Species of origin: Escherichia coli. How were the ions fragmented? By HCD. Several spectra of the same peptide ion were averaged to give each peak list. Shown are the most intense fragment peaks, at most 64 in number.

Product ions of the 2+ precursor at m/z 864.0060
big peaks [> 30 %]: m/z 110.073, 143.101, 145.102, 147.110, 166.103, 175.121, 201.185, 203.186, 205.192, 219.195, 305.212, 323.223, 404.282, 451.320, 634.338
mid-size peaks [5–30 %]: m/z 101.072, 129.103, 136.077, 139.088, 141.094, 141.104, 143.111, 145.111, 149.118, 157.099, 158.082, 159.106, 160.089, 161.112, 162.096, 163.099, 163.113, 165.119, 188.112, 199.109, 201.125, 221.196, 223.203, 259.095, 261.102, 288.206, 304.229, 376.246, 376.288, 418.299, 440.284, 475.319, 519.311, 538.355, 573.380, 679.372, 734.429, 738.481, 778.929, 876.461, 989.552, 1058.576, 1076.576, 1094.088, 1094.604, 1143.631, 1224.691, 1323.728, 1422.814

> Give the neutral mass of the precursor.
Take the m/z, subtract 1.00728, multiply what remains by 2, and you get 1725.997 Da.

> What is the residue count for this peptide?
10 residues.

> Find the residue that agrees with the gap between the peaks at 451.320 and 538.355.
The separation is 87.035, consistent with serine (S) at residue mass 87.032.

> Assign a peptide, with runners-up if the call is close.
[iTRAQ8plex]-VDDIELSLSK[iTRAQ8plex]
Conf.: secure, 99%

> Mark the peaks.
mz,ion
404.282,b1
634.338,b3
305.212,cleaved tag
451.320,y1
519.311,b2
876.461,b5
538.355,y2
989.552,b6
738.481,y4
1058.576,b7-H2O
1076.576,b7
1323.728,y9
376.288,a1

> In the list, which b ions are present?
b1, b2, b3, b5, b6 and b7.

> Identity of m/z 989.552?
At m/z 989.552: b6, corresponding to the first 6 residues (VDDIEL), charge 1+.

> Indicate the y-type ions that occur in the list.
y1, y2, y4 and y9.